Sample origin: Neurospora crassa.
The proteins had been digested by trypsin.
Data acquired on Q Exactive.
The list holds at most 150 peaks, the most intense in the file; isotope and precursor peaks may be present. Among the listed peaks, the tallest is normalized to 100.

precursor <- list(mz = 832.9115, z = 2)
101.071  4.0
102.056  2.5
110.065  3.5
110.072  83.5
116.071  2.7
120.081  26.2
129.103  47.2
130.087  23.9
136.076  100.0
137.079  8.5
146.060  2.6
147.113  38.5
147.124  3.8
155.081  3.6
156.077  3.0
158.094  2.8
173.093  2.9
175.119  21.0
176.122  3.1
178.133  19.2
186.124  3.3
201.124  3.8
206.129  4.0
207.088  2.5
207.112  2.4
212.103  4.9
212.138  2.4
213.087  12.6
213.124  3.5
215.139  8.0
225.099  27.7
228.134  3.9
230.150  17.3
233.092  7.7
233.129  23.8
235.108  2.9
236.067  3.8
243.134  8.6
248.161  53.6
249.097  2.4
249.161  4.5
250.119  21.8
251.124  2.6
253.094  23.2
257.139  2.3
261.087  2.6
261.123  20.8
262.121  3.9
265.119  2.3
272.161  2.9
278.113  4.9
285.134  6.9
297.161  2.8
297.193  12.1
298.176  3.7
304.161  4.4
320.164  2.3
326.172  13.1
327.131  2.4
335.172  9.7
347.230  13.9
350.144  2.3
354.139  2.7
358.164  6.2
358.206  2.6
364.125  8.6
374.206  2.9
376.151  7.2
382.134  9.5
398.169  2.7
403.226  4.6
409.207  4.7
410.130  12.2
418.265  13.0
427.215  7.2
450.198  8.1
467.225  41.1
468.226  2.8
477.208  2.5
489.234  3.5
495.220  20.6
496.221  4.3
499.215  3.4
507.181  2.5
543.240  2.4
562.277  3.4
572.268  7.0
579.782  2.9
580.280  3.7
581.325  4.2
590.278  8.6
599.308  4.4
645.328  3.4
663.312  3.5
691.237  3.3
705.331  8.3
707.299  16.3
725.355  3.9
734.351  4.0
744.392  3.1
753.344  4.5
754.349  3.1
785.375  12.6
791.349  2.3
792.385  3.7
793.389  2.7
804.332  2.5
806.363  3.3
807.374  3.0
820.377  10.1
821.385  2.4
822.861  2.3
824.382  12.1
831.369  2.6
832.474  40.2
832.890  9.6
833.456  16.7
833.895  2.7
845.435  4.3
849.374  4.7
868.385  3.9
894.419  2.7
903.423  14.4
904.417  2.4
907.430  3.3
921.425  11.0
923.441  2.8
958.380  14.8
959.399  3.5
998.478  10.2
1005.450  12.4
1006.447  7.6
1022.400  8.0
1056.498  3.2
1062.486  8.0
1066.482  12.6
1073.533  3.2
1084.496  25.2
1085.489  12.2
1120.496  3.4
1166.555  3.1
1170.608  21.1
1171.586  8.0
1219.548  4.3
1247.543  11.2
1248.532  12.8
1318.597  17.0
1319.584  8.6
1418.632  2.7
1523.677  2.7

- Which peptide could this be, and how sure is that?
  #1 IEDHPDITYYAVTK: 0.99

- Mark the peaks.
  - 102.056: imm(E)
- 110.072: imm(H)
- 129.103: y_1-H2O+
- 130.087: y_1-NH3+
- 136.076: imm(Y)
- 137.079: imm(Y) isotope
- 147.113: y_1+
- 201.124: internal VT
- 207.112: internal YA-CO
- 213.087: internal PD
- 215.139: a_2+
- 225.099: internal DH-CO
- 230.150: y_2-H2O+
- 235.108: internal YA
- 243.134: b_2+
- 248.161: y_2+
- 253.094: internal DH
- 265.119: internal TY
- 272.161: internal AVT
- 326.172: internal PDI
- 327.131: internal YY
- 347.230: y_3+
- 350.144: internal DHP
- 358.164: b_3+
- 364.125: internal EDH-H2O
- 382.134: internal EDH
- 398.169: internal YYA
- 418.265: y_4+
- 467.225: a_4+
- 468.226: a_4+ isotope
- 477.208: b_4-H2O+
- 495.220: b_4+
- 496.221: b_4+ isotope
- 499.215: internal TYYA
- 581.325: y_5+
- 590.278: internal PDITY
- 645.328: y_11-H2O++
- 707.299: b_6+
- 744.392: y_6+
- 753.344: internal PDITYY
- 754.349: internal PDITYY isotope
- 792.385: a_7+
- 793.389: a_7+ isotope
- 820.377: b_7+
- 821.385: b_7+ isotope
- 845.435: y_7+
- 903.423: b_8-H2O+
- 921.425: b_8+
- 1056.498: a_9+
- 1066.482: b_9-H2O+
- 1073.533: y_9+
- 1084.496: b_9+
- 1170.608: y_10+
- 1247.543: b_10+
- 1318.597: b_11+

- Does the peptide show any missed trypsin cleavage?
  Missed sites: 0.

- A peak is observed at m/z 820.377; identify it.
  The peak at m/z 820.377 belongs to b_7+, i.e. the first 7 residues (IEDHPDI), charge 1+.

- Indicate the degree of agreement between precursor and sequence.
  Since the calculated m/z is 832.9120, the error works out to -0.5 ppm.

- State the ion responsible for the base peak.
  You are looking at imm(Y) at m/z 136.076, which corresponds to the immonium ion of tyrosine.